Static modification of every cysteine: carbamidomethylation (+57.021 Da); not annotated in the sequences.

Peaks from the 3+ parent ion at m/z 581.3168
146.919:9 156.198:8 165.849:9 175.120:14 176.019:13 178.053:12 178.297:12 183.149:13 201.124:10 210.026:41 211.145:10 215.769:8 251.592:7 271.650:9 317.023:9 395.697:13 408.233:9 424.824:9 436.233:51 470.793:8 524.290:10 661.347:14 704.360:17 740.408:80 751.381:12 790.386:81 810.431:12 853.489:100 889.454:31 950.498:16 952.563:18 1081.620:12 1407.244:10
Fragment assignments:
ion	m/z
y1	175.120
int(LP-28)	183.149
int(LP)	211.145
b7(2+)	395.697
b4	436.233
b6	661.347
y6	740.408
b7	790.386
y7	853.489
b8	889.454
y8	952.563
Rank 1: HQGLPQEVLNE(-h2o)NLLR (confidence 35%)

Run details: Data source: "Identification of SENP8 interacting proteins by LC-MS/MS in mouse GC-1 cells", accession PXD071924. In terms of species, the sample is from Mus musculus. Peptides were generated by digestion with trypsin. Spectrometer: Orbitrap Fusion Lumos. Where isotope peaks gave a fragment's charge, it was converted to its singly charged m/z.